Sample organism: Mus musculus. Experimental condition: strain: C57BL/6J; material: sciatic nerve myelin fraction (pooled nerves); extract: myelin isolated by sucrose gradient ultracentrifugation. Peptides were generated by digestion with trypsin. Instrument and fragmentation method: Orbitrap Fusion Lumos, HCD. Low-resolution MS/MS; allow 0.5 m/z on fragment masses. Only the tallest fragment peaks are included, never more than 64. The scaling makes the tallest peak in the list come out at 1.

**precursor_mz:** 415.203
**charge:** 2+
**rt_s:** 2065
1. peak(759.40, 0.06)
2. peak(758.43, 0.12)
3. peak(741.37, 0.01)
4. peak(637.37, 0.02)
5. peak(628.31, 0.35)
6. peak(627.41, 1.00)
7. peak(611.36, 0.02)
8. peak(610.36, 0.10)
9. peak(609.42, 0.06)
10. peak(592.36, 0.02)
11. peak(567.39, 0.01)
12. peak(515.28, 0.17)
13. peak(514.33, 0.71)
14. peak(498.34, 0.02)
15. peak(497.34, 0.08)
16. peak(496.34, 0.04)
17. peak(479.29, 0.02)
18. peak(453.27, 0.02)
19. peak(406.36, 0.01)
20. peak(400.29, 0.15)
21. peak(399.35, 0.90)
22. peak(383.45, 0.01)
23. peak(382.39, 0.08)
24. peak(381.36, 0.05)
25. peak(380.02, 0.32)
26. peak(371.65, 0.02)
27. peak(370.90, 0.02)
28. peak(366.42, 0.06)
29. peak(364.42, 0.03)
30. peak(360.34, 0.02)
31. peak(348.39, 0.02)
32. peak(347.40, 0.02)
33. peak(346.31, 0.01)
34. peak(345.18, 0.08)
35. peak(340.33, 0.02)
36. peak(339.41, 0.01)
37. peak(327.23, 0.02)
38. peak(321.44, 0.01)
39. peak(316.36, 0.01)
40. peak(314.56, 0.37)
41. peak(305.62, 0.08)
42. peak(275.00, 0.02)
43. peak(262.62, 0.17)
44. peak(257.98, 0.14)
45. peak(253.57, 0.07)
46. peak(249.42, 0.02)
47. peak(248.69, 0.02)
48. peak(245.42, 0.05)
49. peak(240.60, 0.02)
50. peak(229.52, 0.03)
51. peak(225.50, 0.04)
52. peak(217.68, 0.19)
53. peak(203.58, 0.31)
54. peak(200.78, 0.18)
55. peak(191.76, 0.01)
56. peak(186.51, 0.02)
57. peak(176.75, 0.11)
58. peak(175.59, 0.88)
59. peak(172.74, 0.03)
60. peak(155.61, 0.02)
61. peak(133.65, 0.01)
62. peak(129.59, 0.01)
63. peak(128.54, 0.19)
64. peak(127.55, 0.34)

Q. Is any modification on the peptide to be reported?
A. None.

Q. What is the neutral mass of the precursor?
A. The expression (m/z − 1.00728) × 2 evaluates to 828.391 Da.

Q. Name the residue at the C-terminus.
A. Arginine (R)

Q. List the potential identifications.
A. {"AMLDHSR": "very high, 99%"}

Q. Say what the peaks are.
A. 399.35 is y3, 514.33 is y4, 257.98 is y4++, 627.41 is y5, 314.56 is y5++, 758.43 is y6, 380.02 is y6++, 381.36 is y3-H2O, 382.39 is y3-NH3, 496.34 is y4-H2O, 497.34 is y4-NH3, 609.42 is y5-H2O, 610.36 is y5-NH3, 637.37 is b6-H2O, 383.45 is y3-NH3 iso1, 400.29 is y3 iso1, 498.34 is y4-NH3 iso1, 515.28 is y4 iso1, 611.36 is y5-NH3 iso1, 628.31 is y5 iso1, 759.40 is y6 iso1